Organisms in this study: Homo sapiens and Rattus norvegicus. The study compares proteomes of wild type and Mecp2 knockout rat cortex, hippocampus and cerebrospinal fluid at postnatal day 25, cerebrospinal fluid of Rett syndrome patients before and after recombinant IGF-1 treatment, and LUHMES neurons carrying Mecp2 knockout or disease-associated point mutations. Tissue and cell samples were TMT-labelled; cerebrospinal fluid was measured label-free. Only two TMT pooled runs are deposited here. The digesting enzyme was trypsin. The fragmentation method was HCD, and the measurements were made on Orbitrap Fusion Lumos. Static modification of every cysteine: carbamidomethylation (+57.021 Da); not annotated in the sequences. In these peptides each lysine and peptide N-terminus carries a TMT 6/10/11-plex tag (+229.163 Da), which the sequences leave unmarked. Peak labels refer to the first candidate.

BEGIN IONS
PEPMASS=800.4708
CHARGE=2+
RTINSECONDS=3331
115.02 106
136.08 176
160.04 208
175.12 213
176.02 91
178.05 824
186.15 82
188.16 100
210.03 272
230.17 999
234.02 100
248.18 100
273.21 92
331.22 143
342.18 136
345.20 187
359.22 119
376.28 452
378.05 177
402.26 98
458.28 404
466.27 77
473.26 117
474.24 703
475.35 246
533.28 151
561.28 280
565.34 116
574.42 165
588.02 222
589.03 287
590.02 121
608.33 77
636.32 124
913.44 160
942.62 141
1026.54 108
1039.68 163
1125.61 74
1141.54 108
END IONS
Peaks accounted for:
230.17 → intact tag
474.24 → b(2)+
376.28 → y(1)+
561.28 → b(3)+
475.35 → y(2)+
574.42 → y(3)+
1039.68 → y(8)+
533.28 → a(3)+
331.22 → a(1)+
942.62 → y(7)+
359.22 → b(1)+
565.34 → int PPGTLV
1026.54 → b(8)+
466.27 → int PPGTL
1125.61 → b(9)+
Proposed peptide: EDSPPGTLVVK [high, 99%]
Mods: only the fixed ones
Error: -0.9 ppm
Share of listed intensity explained: 46%
Backbone bonds with an ion: 7 of 10
Source protein: Protocadherin alpha-C2 (PCDHAC2, Q9Y5I4)
Residues: 268-278
Species: Homo sapiens
Residues the ladder does not order: P5-L8